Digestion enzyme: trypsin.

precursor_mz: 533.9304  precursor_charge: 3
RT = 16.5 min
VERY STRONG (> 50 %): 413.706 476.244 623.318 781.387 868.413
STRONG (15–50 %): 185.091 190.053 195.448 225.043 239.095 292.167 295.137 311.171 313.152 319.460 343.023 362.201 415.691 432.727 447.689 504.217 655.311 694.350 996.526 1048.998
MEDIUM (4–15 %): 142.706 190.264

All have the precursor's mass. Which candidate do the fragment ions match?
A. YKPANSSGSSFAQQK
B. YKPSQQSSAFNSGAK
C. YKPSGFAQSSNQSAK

Option B: YKPSQQSSAFNSGAK. Matches (b and y ions) = 2 for A, 7 for B and 2 for C.

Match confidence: 99%
Ion assignments: 185.091 = internal PS; 292.167 = b2; 295.137 = internal PSQ-H2O; 313.152 = internal PSQ; 362.201 = y4; 476.244 = b4; 623.318 = y6; 694.350 = y7; 781.387 = y8; 868.413 = y9